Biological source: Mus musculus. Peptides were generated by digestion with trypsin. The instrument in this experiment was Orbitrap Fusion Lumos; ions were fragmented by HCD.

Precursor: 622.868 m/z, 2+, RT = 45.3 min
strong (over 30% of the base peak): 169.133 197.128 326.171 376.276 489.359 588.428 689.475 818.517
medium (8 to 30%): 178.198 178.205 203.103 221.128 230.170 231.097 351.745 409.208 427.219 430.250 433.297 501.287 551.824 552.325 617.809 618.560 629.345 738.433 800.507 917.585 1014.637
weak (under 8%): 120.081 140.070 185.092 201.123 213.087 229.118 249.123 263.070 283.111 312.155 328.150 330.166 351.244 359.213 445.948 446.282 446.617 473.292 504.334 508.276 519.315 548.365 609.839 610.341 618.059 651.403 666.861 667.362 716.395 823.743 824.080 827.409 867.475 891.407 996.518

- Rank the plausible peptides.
  1. TEPVETVLK[+229.1629] (confidence 99%)

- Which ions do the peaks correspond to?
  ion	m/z
y2	489.359
y5	818.517
y1	376.276
internal PV-CO	169.133
y4	689.475
internal PV	197.128
y3	588.428
internal EPV	326.171
cleaved tag	230.170
y6	917.585
y5-H2O	800.507
b4-H2O	409.208
a2	203.103
y7	1014.637
b2	231.097
b4	427.219
internal VET-H2O	312.155
internal VET	330.166
b2-H2O	213.087
internal TV	201.123
b3	328.150
internal VE	229.118

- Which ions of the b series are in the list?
  b2, b3 and b4.

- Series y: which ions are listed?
  y1, y2, y3, y4, y5, y6 and y7.